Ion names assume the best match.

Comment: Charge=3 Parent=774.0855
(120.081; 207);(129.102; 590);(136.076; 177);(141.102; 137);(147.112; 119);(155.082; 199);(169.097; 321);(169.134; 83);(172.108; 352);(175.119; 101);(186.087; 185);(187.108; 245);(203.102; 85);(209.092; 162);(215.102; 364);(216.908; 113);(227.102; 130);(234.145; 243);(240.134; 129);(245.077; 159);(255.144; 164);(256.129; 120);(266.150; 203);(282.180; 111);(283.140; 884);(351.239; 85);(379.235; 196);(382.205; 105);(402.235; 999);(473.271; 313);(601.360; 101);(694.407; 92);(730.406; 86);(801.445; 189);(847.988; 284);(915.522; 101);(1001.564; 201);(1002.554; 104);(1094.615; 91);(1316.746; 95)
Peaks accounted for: y1 = 147.112, y2 = 234.145, y4 = 402.235, y5 = 473.271, y6 = 601.360, y7 = 730.406, y8 = 801.445, y10 = 1001.564, y13 = 1316.746, y17++ = 847.988, b2 = 215.102, y1-H2O = 129.102, a2 = 187.108, int. APA = 240.134, int. PAS = 256.129, int. PPA = 266.150, int. PAL = 282.180, int. PGQ = 283.140, int. PPAL = 379.235
Ranking: {"VDEPGQPPALTTLSLAEKAPASK": "confident"}
Intensity explained: 63%; Backbone bonds with an ion: 11 of 22; Neutral mass: 2319.235 Da; Order taken from the database: V1-D2, E3-Q6, P7-L10, T11-L13, S14-L15, P20-A21

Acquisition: Sample details: material: conidial surface peptides (trypsin shaving); medium: potato dextrose agar. The enzyme used for digestion was trypsin. The data come from Q Exactive HF.